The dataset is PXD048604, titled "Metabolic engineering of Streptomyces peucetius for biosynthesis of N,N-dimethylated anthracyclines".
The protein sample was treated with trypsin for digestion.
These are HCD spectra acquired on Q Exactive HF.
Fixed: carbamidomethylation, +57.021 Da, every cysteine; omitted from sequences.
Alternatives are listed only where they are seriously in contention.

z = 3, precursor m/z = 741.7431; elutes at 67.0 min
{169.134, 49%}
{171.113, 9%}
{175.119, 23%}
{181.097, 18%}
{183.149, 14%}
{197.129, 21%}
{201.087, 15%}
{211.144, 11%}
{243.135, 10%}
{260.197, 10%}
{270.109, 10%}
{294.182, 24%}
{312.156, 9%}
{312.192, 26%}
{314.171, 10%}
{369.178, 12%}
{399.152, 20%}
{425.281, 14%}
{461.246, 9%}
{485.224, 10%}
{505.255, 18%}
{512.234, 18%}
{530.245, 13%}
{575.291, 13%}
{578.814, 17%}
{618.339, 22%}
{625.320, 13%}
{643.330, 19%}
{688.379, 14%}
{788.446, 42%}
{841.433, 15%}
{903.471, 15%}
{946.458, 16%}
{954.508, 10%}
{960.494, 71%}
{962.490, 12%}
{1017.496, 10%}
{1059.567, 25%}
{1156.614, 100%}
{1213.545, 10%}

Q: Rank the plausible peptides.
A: ESAELLPTLLPVGDGLLCAVR
Probability: 0.99

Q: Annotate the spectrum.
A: [(169.134, "int PV-CO"), (171.113, "int GL"), (175.119, "y1"), (183.149, "int LP-CO"), (197.129, "int PV"), (201.087, "int AE"), (211.144, "int LP"), (243.135, "int EL"), (270.109, "b3-H2O"), (294.182, "int LPT-H2O"), (312.192, "int LPT"), (314.171, "int AEL"), (369.178, "int PVGD"), (399.152, "b4-H2O"), (505.255, "y4"), (512.234, "b5-H2O"), (530.245, "b5"), (578.814, "y11(2+)"), (618.339, "y5"), (625.320, "b6-H2O"), (643.330, "b6"), (788.446, "y7"), (841.433, "b8"), (903.471, "y8"), (954.508, "b9"), (960.494, "y9"), (1059.567, "y10"), (1156.614, "y11")]

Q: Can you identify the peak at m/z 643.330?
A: The m/z 643.330 peak is b6, meaning the first 6 residues (ESAELL), charge 1+.

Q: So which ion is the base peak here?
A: Peak at m/z 1156.614, assigned y11: the last 11 residues (PVGDGLLCAVR), charge 1+.

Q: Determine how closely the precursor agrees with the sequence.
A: The m/z should be 741.7400 in theory, so the error is +4.2 ppm.

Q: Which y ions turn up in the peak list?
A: y1, y4, y5, y7, y8, y9, y10 and y11.